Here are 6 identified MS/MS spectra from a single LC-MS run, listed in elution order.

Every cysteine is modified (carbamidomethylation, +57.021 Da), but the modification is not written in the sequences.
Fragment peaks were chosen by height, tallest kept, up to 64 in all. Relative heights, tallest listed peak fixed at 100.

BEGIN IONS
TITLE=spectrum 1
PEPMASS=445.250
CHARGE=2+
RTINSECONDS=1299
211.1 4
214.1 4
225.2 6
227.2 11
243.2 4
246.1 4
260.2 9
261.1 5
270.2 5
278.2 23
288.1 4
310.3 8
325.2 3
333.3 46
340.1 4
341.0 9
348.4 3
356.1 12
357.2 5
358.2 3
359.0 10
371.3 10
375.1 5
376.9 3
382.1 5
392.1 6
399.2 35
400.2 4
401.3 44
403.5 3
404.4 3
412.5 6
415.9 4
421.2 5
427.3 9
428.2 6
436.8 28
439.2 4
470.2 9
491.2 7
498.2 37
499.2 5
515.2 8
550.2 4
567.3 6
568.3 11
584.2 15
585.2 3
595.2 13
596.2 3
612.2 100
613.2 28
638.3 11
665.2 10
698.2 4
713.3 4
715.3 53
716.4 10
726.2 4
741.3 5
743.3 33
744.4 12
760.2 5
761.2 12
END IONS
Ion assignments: 612.2 = b5, 498.2 = b4, 399.2 = b3, 743.3 = b6, 613.2 = b5 isotope, 278.2 = y2, 595.2 = b5-NH3, 744.4 = b6 isotope, 371.3 = a3, 260.2 = y2-H2O, 491.2 = y4, 392.1 = y3, 270.2 = b2, 499.2 = b4 isotope, 382.1 = b3-NH3, 375.1 = y3-NH3, 400.2 = b3 isotope, 726.2 = b6-NH3, 596.2 = b5-NH3 isotope
Match: RLEVNMK
Match probability: 99%
Species: Bacillus subtilis
Observed mass: 888.485 Da
Order not shown by the fragments: R1-L2

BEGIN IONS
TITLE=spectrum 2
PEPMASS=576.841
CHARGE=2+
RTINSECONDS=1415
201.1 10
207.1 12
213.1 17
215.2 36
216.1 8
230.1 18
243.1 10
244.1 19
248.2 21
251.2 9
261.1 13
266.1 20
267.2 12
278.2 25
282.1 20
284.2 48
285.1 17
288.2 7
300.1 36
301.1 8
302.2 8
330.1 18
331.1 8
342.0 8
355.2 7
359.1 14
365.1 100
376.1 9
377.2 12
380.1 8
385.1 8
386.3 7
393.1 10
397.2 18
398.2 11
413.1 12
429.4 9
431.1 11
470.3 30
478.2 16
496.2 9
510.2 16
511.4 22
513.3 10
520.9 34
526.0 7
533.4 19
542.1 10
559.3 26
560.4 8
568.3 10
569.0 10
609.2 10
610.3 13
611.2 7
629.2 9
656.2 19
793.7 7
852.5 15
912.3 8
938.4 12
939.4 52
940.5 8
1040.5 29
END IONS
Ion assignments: 284.2 = y2, 215.2 = b2, 266.1 = y2-H2O, 397.2 = y3, 510.2 = y4, 852.5 = b8-NH3, 938.4 = y8, 609.2 = y5, 380.1 = y3-NH3, 526.0 = b5-H2O
Match: ITSNQVILHK
Match probability: 99%
Species: Bacillus subtilis
Observed mass: 1151.667 Da
Order not shown by the fragments: I1-T2, S3-Q5, H9-K10

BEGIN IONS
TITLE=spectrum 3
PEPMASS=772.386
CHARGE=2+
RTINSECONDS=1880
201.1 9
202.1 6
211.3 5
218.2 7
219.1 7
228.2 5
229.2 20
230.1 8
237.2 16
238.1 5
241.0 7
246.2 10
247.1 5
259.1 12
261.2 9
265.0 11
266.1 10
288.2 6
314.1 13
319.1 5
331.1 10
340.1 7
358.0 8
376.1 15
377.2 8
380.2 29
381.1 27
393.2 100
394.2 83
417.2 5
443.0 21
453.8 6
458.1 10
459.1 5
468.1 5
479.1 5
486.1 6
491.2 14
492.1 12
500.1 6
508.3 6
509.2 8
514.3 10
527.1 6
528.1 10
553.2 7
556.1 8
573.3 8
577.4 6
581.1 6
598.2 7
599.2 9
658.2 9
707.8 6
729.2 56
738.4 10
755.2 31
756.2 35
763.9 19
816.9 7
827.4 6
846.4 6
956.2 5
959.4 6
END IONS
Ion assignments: 229.2 = b2, 246.2 = y2, 458.1 = y4, 201.1 = a2, 358.0 = b3, 340.1 = b3-H2O, 577.4 = y5-H2O, 827.4 = y7-H2O, 211.3 = b2-H2O, 228.2 = y2-H2O
Match: EVEEVLYSHPDVK
Match probability: 90%
Species: Bacillus subtilis
Observed mass: 1542.757 Da
Order not shown by the fragments: E1-V2, E4-H9, P10-D11, V12-K13

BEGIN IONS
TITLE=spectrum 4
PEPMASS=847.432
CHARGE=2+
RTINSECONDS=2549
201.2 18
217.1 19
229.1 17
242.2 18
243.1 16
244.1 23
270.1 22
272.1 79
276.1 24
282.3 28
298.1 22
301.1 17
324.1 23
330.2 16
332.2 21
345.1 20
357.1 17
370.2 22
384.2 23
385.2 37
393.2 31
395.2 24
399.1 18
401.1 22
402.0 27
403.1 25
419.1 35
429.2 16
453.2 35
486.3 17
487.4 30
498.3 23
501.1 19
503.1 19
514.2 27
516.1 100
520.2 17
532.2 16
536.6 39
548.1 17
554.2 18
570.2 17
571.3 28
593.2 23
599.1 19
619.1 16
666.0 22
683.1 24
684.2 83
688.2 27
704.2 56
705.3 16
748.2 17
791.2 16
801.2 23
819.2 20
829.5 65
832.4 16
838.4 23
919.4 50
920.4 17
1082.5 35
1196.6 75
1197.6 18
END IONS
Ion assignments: 272.1 = b3, 1196.6 = y10, 704.2 = y6, 919.4 = y8, 385.2 = b4, 1082.5 = y9, 393.2 = y3, 244.1 = a3, 838.4 = parent-H2O^2, 498.3 = b5, 1197.6 = y10 isotope, 920.4 = y8 isotope, 357.1 = a4, 705.3 = y6 isotope, 832.4 = y7
Match: AAEILNYSQPTISMR
Match probability: 99%
Species: Bacillus subtilis
Observed mass: 1692.849 Da
Order not shown by the fragments: A1-E3, P10-I12, S13-R15

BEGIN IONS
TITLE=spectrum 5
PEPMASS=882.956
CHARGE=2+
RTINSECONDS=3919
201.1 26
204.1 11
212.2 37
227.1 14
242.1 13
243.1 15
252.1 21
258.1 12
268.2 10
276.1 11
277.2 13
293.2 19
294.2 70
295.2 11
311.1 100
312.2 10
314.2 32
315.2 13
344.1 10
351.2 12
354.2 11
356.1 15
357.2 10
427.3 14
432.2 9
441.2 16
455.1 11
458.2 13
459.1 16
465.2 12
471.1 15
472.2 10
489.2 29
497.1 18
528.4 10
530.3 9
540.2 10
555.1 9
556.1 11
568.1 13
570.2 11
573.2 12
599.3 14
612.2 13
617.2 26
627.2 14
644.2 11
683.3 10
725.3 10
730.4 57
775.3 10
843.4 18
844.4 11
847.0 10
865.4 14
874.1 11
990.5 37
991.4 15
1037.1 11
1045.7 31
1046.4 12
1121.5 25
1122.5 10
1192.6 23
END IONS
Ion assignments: 311.1 = b3, 294.2 = b3-NH3, 730.4 = y6, 990.5 = y8, 212.2 = b2, 489.2 = y4, 617.2 = y5, 1121.5 = y9, 1192.6 = y10, 843.4 = y7, 441.2 = b4-NH3, 991.4 = y8 isotope, 627.2 = b6-NH3, 599.3 = y5-H2O, 458.2 = b4, 258.1 = y2-H2O, 573.2 = b5, 844.4 = y7 isotope, 276.1 = y2, 556.1 = b5-NH3, 644.2 = b6, 874.1 = parent-H2O^2, 1122.5 = y9 isotope, 775.3 = b7
Match: NPVFDAMFILQNVEK
Match probability: 99%
Species: Bacillus subtilis
Observed mass: 1763.897 Da
Order not shown by the fragments: N1-P2, N12-V13, E14-K15

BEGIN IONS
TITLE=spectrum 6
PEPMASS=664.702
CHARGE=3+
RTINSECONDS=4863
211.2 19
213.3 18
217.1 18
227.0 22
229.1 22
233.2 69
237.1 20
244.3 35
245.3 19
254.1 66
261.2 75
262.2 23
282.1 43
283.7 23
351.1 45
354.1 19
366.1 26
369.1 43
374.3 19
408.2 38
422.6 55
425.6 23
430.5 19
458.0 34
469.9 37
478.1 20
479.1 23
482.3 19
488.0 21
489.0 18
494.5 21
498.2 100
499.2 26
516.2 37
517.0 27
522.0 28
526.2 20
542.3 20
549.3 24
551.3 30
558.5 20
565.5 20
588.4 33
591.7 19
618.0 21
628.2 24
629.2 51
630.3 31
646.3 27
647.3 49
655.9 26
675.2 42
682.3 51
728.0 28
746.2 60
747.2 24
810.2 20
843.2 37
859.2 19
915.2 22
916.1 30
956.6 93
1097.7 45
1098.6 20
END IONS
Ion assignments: 498.2 = b5-H2O, 956.6 = y10, 254.1 = a3, 746.2 = y8, 682.3 = y13^2, 629.2 = b6, 351.1 = b4-H2O, 369.1 = b4, 282.1 = b3, 675.2 = y7, 516.2 = b5, 588.4 = y6, 499.2 = b5-H2O isotope, 747.2 = y8 isotope, 479.1 = y10^2, 430.5 = y9^2
Match: (-17.03)-QGISFIPYFPLASGLLTGK
Match probability: 99%
Species: Bacillus subtilis
Observed mass: 1991.084 Da
Order not shown by the fragments: Q1-I3, P7-F9, G14-K19

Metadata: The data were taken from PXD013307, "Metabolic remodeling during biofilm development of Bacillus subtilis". The sample was taken from Bacillus subtilis subsp. subtilis NCIB 3610 = ATCC 6051 = DSM 10. Sample details: strain: NCIB 3610; material: pellicle biofilm cells; time: 32 h. Proteolysis: trypsin. Ions fragmented via HCD. Fragment m/z values are accurate only to about 0.5.